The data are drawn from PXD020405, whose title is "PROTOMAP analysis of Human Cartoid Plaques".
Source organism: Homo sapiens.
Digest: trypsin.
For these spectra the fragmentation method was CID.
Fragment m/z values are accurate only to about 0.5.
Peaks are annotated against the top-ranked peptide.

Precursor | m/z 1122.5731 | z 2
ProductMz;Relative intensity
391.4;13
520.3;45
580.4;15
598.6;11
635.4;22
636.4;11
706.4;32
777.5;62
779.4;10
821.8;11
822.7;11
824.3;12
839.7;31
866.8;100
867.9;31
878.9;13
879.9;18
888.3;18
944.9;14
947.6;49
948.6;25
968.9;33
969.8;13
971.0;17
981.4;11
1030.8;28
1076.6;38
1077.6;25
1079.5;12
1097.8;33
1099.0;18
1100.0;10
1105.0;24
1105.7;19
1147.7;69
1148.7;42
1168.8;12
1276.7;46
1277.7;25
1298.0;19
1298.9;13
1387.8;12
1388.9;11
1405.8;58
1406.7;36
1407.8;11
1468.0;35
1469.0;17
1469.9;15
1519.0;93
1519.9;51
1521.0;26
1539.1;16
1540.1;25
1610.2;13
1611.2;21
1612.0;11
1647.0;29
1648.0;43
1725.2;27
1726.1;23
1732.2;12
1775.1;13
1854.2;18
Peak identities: 391.4 -> y3, 520.3 -> y4, 635.4 -> y5, 706.4 -> y6, 777.5 -> y7, 947.6 -> y8, 1076.6 -> y9, 1147.7 -> y10, 1276.7 -> y11, 1405.8 -> y12, 1519.0 -> y13, 1647.0 -> y14, 824.3 -> y14++, 1775.1 -> y15, 888.3 -> y15++, 944.9 -> y16++, 1030.8 -> y18++, 598.6 -> b6, 839.7 -> b8, 968.9 -> b9, 1097.8 -> b10, 1168.8 -> b11, 1298.0 -> b12, 1468.0 -> b13, 1539.1 -> b14, 1610.2 -> b15, 1725.2 -> b16, 1854.2 -> b17, 1387.8 -> y12-H2O, 580.4 -> b6-H2O, 821.8 -> b8-H2O, 636.4 -> y5 isotope, 948.6 -> y8 isotope, 969.8 -> b9 isotope, 1077.6 -> y9 isotope, 1099.0 -> b10 isotope, 1148.7 -> y10 isotope, 1277.7 -> y11 isotope, 1298.9 -> b12 isotope, 1388.9 -> y12-H2O isotope, 1406.7 -> y12 isotope, 1469.0 -> b13 isotope, 1519.9 -> y13 isotope, 1726.1 -> b16 isotope
Matches: {"LATALQKLEEAEK[+42.0106]AADESER": 0.90}
Modified residues: acetylation on K13
Share of listed intensity explained: 74%
Backbone bonds with an ion: 15 of 19